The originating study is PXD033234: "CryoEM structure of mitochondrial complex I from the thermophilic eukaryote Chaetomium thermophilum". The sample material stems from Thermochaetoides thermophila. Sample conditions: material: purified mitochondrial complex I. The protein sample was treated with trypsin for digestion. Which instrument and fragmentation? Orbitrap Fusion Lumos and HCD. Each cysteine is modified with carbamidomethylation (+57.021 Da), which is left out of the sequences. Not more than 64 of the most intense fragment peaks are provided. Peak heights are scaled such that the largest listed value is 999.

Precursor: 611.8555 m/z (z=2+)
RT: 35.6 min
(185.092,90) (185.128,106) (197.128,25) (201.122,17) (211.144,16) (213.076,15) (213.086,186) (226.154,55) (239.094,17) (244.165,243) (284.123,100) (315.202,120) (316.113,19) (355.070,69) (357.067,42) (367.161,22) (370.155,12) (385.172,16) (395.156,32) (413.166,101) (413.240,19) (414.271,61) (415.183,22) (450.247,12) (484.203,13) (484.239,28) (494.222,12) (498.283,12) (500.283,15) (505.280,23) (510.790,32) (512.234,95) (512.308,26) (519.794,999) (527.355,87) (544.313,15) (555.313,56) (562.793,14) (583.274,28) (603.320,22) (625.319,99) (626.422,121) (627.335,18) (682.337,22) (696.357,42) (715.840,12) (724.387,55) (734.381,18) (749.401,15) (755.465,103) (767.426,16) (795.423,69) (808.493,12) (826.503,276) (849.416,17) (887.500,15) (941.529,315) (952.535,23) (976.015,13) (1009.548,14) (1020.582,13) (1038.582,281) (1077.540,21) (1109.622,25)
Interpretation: IAPDAEVIVAPK
Match confidence: 99%
Mods: none
Error: -0.4 ppm
Explained intensity: 81%
Bond coverage: 10 of 11
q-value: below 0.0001
From protein: Peroxisomal ATPase PEX1 (CTHT_0057230, G0SCH3)
Stretches of unproven order: P11-K12
Marked peaks: 185.092 [internal-PD-CO] | 185.128 [b2] | 213.086 [internal-PD] | 226.154 [y2-H2O] | 244.165 [y2] | 284.123 [internal-APD] | 315.202 [y3] | 316.113 [internal-DAE] | 413.166 [internal-PDAE] | 413.240 [internal-AEVI] | 414.271 [y4] | 415.183 [internal-DAEV] | 510.790 [y10-H2O^2+] | 512.234 [internal-PDAEV] | 519.794 [y10^2+] | 527.355 [y5] | 555.313 [y11^2+] | 625.319 [internal-PDAEVI] | 626.422 [y6] | 696.357 [b7] | 755.465 [y7] | 808.493 [y8-H2O] | 826.503 [y8] | 941.529 [y9] | 1038.582 [y10] | 1109.622 [y11]